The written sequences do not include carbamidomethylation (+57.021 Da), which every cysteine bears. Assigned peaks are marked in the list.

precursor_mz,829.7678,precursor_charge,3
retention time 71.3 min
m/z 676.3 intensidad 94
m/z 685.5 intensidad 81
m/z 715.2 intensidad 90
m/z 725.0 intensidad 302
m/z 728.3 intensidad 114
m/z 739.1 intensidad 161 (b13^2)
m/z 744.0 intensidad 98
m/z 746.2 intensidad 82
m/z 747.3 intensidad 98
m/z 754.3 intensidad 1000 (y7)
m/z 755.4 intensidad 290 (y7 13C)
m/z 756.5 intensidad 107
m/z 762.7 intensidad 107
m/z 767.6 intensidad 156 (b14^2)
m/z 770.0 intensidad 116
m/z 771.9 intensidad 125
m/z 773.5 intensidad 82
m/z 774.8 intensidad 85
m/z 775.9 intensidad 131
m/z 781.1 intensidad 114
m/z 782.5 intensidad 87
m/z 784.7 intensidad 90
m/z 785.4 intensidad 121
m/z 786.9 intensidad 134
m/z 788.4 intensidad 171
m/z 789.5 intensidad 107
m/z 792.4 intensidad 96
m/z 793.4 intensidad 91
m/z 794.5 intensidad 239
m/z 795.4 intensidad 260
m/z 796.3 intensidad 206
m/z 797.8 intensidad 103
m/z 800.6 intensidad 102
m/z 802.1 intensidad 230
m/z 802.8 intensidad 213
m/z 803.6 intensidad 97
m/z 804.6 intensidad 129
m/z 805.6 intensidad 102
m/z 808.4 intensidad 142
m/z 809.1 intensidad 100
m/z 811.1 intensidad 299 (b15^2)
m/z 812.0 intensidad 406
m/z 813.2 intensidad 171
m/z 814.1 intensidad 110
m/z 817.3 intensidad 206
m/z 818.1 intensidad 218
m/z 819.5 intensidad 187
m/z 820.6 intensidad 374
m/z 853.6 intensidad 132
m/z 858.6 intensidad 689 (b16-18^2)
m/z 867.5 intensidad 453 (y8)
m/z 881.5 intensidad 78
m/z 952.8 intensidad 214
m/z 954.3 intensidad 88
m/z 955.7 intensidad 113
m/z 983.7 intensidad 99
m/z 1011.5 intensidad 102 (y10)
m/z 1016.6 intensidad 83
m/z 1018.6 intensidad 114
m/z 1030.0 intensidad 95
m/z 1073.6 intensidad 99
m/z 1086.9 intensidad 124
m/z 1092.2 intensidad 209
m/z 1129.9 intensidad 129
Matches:
1. WLEAGDKPIYVGFGSLPVQDPAK, 90%
Mods: none
Elemental formula: C117H175N27O33
Precursor mass error: -1.2 ppm
Explained intensity: 29%
Cleavages seen: 4 of 22
Observed mass: 2486.282 Da
Order taken from the database: W1-F13, P17-K23

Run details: Enzymatic digestion was performed using trypsin. The fragments were produced by CID. Expect fragment mass errors of up to 0.5 m/z.